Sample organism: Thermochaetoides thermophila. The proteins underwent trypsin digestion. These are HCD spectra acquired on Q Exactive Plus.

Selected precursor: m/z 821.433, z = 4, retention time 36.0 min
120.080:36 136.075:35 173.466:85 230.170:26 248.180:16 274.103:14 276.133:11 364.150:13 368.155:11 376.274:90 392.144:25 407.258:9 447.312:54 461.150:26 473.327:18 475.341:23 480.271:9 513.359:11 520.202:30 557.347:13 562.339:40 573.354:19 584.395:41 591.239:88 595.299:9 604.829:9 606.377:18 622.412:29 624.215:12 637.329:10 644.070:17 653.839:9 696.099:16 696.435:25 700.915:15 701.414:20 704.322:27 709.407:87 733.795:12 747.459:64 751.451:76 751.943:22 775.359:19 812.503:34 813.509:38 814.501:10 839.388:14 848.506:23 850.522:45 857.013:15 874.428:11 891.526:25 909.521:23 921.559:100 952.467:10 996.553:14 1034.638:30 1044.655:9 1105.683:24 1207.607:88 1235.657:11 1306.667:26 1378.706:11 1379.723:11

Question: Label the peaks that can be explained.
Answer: 376.274 -> y1 +K[+229.1629]; 447.312 -> y2 +A; 562.339 -> y3 +D; 709.407 -> y4 +F; 909.521 -> y6 +SI; 996.553 -> y7 +S; 1378.706 -> y11; 513.359 -> b3 +[+229.1629]-GIL; 584.395 -> b4 +A; 747.459 -> b5 +Y; 848.506 -> b6 +T; 1207.607 -> b9 +EDD; 1306.667 -> b10 +V; 274.103 -> internal SAD; 461.150 -> internal TEDD; 120.080 -> immonium F; 136.075 -> immonium Y; 230.170 -> intact tag

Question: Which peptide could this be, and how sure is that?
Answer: [+229.1629]-GILAYTEDDVVSADLLGNPNSSIFDAK[+229.1629] 0.99